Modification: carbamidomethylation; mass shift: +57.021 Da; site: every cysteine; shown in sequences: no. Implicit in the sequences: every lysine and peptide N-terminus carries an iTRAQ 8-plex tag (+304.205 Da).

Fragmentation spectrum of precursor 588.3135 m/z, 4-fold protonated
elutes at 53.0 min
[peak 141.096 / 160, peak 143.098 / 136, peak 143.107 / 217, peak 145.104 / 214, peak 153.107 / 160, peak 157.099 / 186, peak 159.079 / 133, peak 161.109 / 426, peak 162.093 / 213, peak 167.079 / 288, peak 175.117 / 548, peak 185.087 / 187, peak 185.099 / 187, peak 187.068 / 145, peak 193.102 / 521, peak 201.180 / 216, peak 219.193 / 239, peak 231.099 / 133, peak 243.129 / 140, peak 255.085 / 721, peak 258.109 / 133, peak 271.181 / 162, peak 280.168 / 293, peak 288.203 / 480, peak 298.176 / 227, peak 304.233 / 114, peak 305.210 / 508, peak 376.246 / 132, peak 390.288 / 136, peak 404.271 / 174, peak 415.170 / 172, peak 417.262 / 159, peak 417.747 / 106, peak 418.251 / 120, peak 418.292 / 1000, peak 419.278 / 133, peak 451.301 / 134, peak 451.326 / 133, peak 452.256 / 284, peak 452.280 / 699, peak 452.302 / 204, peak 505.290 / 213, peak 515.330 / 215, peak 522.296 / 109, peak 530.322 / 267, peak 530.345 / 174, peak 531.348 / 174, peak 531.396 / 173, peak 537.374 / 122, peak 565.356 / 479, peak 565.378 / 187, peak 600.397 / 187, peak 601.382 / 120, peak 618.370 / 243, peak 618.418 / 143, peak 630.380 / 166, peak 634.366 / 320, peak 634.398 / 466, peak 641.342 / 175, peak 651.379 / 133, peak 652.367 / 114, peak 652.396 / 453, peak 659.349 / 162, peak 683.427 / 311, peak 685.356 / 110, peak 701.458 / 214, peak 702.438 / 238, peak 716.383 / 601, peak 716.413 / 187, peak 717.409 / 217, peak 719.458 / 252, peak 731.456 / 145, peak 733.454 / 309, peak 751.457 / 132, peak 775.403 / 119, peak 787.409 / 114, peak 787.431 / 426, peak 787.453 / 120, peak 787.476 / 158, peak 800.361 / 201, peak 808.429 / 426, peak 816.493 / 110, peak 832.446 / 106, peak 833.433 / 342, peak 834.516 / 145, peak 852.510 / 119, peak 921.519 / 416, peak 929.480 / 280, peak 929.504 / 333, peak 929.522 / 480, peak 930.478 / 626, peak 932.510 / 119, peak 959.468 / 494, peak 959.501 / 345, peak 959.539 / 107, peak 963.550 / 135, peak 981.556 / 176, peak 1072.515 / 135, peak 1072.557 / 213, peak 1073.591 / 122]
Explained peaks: 175.12 (y1), 288.20 (y2), 530.32 (y4), 716.38 (y6), 787.43 (y7), 959.47 (y9), 1072.56 (y10), 685.36 (y13++), 452.28 (b1), 565.36 (b2), 652.40 (b3), 751.46 (b4), 852.51 (b5), 981.56 (b6), 271.18 (y2-NH3), 634.40 (b3-H2O), 733.45 (b4-H2O), 834.52 (b5-H2O), 963.55 (b6-H2O), 537.37 (a2), 258.11 (AGE internal), 298.18 (PSL internal), 305.21 (intact tag)
Matches: {"FLSVTEPSLLGDAGELEIR": "99%"}
Modifications: only the fixed ones
Elemental formula: C98[13C]7H172N25[15N]O34
Theoretical neutral mass: 2349.2734 Da
Precursor error: -20.6 ppm
Share of listed intensity explained: 30%
Bonds covered: 13 of 18

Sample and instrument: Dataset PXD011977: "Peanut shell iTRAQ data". The sample derives from Arachis hypogaea. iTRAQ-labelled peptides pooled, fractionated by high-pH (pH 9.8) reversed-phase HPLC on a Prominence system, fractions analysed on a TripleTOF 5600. Conditions of this sample: run type: fraction series; material: shell; extract: high-pH reversed-phase peptide fraction; itraq channels: mixed treatment conditions. The digest was prepared with trypsin. Instrument = TripleTOF 5600.